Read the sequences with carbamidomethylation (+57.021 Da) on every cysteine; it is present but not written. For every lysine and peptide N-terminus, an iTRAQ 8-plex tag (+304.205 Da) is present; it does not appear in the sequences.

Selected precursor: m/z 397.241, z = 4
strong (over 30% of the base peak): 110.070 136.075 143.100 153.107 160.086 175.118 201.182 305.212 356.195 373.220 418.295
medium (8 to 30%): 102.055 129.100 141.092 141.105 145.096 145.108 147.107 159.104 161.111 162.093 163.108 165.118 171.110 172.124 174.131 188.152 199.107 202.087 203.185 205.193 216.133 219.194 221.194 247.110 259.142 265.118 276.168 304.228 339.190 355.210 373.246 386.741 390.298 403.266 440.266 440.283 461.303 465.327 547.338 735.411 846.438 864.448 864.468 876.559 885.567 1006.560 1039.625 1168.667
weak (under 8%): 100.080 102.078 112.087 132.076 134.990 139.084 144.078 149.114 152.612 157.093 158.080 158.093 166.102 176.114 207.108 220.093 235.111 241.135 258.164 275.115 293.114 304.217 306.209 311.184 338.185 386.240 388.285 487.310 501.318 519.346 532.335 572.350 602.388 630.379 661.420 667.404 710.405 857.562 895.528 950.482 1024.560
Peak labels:
immonium E 102.055
immonium R-NH3 112.087
immonium Y 136.075
y1-NH3 158.093
y1 175.118
y2-NH3 259.142
y2 276.168
intact tag 305.212
y3-H2O 355.210
y3-NH3 356.195
y3 373.220
y4++ 403.266
b1 418.295
a2 519.346
b2 547.338
b3 710.405
y5 876.559
y6 1039.625
y7 1168.667
Hits: {"IEYAKPTR": 0.99}
Modified residues: only the fixed ones | Matched intensity: 31% | Bonds covered: 7 of 7 | From protein: Heterogeneous nuclear ribonucleoprotein L (Hnrnpl, Q8R081) | Organism: Mus musculus

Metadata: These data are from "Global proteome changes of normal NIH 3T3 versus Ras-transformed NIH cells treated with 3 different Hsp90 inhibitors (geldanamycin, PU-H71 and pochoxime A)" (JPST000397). Sample organism: Mus musculus. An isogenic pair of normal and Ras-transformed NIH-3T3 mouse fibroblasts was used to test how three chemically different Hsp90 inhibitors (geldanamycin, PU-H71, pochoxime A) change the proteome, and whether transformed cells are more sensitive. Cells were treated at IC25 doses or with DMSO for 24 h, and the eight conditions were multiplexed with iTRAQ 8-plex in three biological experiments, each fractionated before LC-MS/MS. Cell pellets after 24 h inhibitor or DMSO treatment; tryptic digestion, iTRAQ 8-plex labelling, peptide fractionation, LC-MS/MS on TripleTOF 5600, quantification with ProteinPilot. The sample: material: cultured fibroblast cells; time: 24 h treatment; medium: DMEM with 10% fetal bovine serum; mixed in run: normal NIH-3T3 and Ras-transformed NIH-3T3 cells treated with vehicle (DMSO), geldanamycin, PU-H71 or pochoxime A. Peptides were generated by digestion with trypsin. Instrument: TripleTOF 5600.